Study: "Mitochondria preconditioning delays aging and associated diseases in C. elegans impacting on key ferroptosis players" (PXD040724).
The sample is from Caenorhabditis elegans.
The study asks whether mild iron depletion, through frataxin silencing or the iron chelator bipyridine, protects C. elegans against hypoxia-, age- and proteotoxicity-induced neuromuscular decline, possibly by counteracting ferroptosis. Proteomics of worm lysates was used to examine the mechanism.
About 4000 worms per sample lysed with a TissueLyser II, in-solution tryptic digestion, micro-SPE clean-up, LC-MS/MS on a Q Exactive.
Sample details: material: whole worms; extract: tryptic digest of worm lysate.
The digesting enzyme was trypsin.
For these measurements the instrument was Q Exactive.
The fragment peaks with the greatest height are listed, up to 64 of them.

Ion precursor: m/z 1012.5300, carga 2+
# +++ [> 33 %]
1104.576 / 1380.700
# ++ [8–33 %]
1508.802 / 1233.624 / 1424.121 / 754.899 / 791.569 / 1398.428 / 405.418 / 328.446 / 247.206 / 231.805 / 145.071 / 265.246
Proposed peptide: ITDSVKFEPGNLAYVTGGR
Match probability: 60%
Could also be: none in contention
Observed mass: 2023.045 Da
Peak annotations:
y14(2+) 754.899
y11 1104.576
y12 1233.624
y13 1380.700
y14 1508.802